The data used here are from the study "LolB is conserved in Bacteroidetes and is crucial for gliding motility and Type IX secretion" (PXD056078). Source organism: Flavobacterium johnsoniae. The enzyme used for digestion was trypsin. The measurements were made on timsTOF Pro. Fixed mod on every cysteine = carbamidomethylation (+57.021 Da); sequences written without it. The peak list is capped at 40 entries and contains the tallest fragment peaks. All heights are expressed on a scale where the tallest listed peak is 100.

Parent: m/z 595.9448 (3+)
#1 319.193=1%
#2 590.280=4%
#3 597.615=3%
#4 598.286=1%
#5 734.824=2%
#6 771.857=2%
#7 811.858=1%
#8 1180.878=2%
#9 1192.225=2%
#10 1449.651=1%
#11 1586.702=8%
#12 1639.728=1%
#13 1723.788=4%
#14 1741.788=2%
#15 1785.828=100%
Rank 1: AKDATQNAATDVKDATK with a calcium ion in place of two protons (+37.947 Da); the site is not settled [about even]
Peak assignments:
#1 319.193=1% "y3"
#2 590.280=4% "prec-NH3+++"
#3 597.615=3% "?"
#4 598.286=1% "b6-NH3"
#5 734.824=2% "?"
#6 771.857=2% "?"
#7 811.858=1% "b16-NH3++"
#8 1180.878=2% "?"
#9 1192.225=2% "?"
#10 1449.651=1% "b14-H2O"
#11 1586.702=8% "y15"
#12 1639.728=1% "b16"
#13 1723.788=4% "?"
#14 1741.788=2% "?"
#15 1785.828=100% "prec"